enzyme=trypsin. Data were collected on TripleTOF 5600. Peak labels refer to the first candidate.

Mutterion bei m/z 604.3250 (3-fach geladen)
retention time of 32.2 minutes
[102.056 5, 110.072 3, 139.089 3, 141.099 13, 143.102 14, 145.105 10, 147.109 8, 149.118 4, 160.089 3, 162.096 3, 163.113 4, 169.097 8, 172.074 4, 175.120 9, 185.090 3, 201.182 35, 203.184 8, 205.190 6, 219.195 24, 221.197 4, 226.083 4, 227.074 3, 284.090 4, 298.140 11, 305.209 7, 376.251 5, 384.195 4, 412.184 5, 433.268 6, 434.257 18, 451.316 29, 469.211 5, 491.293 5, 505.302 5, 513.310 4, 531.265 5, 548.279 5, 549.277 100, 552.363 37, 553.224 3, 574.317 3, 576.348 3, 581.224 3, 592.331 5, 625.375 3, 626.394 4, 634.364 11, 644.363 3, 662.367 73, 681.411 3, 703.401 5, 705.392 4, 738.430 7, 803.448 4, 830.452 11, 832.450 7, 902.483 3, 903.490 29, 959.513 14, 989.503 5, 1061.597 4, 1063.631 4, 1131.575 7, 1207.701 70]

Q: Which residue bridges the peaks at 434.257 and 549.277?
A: The residue mass of aspartate (D) is 115.027, which matches the gap of 115.020.

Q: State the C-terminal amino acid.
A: K, lysine.

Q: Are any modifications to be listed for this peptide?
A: Yes, namely an iTRAQ 8-plex tag on the N-terminus and an iTRAQ 8-plex tag on K11.

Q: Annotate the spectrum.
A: imm E = 102.056; internal PA = 169.097; internal PAE = 298.140; internal PAEN = 412.184; b1 = 434.257; y1 = 451.316; b2-H2O = 531.265; b2 = 549.277; y2 = 552.363; a3 = 634.364; b3-H2O = 644.363; b3 = 662.367; y3 = 681.411; y4 = 738.430; b5 = 830.452; b6 = 959.513; y8-H2O = 1131.575

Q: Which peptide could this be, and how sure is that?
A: [+304.2054]-EDLPAENGETK[+304.2054], secure